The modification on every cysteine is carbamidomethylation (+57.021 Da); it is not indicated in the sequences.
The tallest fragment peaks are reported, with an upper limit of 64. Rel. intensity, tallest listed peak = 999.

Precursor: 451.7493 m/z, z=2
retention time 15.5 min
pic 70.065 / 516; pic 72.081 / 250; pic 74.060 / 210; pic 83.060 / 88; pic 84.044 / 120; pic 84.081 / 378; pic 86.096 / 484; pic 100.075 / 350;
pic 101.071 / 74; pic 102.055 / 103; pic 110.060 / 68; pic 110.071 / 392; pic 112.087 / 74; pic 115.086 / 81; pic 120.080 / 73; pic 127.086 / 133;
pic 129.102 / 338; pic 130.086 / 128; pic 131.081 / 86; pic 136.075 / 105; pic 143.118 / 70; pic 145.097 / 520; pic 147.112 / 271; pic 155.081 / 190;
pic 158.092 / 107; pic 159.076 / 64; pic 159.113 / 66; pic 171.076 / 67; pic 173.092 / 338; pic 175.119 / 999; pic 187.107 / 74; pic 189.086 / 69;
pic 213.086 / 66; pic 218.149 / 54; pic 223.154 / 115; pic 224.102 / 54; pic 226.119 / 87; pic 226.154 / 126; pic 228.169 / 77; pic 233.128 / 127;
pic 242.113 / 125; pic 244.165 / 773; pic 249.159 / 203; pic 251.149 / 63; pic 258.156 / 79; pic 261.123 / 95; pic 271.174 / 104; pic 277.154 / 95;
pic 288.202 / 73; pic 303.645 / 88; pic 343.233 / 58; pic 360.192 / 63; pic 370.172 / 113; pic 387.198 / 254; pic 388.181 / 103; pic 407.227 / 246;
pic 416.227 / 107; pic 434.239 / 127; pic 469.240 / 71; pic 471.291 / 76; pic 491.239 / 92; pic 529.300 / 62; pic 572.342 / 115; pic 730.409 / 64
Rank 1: ATSATGAVPK [99%]
Modifications: none; Chemical formula: C38H67N11O14; Precursor mass error: -3.2 ppm; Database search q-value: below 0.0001; Source protein: Armadillo repeat-containing X-linked protein 2 (ARMCX2, Q7L311); Measured neutral mass: 901.484 Da; Residues whose order the peaks leave open: S3-A4, G6-A7
Identified fragments: immonium P 70.065, immonium V 72.081, immonium T 74.060, immonium K-NH3 84.081, y1-H2O 129.102, y1-NH3 130.086, a2 145.097, y1 147.112, b2-H2O 155.081, b2 173.092, y2-H2O 226.154, b3-H2O 242.113, y2 244.165, y3 343.233, y9-H2O²⁺ 407.227, y9²⁺ 416.227, y5 471.291, y6 572.342, y8 730.409

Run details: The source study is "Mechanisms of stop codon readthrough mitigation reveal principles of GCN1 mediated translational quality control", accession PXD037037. The study covers Caenorhabditis elegans and Homo sapiens. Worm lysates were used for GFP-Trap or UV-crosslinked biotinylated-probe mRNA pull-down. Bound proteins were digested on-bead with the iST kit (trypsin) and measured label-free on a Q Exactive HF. The peptides result from digestion with trypsin. Which instrument and fragmentation? Q Exactive HF and HCD.